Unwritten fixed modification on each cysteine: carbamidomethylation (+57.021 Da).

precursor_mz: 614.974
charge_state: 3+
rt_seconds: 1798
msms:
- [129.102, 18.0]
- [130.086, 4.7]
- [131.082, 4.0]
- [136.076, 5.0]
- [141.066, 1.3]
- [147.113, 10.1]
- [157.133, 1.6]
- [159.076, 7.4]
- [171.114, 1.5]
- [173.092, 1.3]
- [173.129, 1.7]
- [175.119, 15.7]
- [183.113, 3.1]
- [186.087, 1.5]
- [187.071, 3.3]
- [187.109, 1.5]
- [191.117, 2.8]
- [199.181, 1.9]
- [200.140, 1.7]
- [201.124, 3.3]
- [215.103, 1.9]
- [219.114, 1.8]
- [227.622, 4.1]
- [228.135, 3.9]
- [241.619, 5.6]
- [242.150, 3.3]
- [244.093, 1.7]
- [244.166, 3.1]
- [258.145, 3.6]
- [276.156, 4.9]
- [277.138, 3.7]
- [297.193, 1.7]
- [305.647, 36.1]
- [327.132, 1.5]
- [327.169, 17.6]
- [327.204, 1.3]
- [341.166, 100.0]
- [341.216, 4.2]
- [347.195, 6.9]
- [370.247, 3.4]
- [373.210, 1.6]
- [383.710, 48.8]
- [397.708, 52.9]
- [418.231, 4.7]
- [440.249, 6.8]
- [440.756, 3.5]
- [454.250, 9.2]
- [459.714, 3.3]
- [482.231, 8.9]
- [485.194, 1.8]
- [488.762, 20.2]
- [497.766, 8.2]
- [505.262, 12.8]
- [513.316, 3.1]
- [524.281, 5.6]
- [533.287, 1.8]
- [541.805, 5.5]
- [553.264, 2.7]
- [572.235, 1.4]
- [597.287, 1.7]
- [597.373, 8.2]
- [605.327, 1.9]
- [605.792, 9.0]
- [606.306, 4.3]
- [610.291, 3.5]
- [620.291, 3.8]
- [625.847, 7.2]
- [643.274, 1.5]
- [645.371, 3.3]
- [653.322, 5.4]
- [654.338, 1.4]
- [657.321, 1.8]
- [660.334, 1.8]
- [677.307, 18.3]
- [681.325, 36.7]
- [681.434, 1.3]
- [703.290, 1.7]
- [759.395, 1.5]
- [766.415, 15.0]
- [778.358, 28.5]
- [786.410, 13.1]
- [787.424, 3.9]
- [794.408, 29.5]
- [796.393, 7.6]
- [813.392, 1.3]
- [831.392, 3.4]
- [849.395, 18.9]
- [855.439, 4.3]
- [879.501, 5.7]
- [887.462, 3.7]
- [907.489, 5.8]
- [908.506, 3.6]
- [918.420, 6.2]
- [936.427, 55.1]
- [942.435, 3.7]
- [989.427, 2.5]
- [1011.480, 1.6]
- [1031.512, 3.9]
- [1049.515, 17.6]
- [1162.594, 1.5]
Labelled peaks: 147.113: y1; 276.156: y2; 347.195: y3; 418.231: y4; 505.262: y5; 620.291: y6; 677.307: y7; 778.358: y8; 849.395: y9; 936.427: y10; 1049.515: y11; 1162.594: y12; 482.231: b4; 241.619: b4 2+; 553.264: b5; 277.138: b5 2+; 610.291: b6; 305.647: b6 2+; 681.325: b7; 341.166: b7 2+; 794.408: b8; 397.708: b8 2+; 907.489: b9; 454.250: b9 2+; 497.766: b10 2+; 533.287: b11 2+; 129.102: y1-H2O; 130.086: y1-NH3; 258.145: y2-H2O; 831.392: y9-H2O; 918.420: y10-H2O; 459.714: y10-H2O 2+; 488.762: b10-H2O 2+; 524.281: b11-H2O 2+; 766.415: a8; 879.501: a9; 131.082: internal SA-CO; 141.066: internal SA-H2O; 159.076: internal SA; 173.092: internal AT; 173.129: internal IS-CO; 183.113: internal IS-H2O; 201.124: internal IS; 242.150: internal GAI; 373.210: internal ISAT
Proposed sequence: RMGHAGAIISATGDSAAEK (very high)
PTMs: none | Molecular formula: C75H127N25O27S | From protein: Succinate--CoA ligase [ADP-forming] subunit alpha (sucD, A0ABX6EIT5) | Precursor neutral mass: 1841.900 Da

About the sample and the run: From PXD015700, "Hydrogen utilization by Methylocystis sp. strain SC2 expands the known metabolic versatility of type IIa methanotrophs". The sample derives from Methylocystis hydrogenophila. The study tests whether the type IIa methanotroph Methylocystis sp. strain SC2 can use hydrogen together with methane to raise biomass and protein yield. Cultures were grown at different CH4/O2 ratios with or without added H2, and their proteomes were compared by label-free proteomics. Enzyme used for proteolysis: trypsin. The peptides were measured on Q Exactive.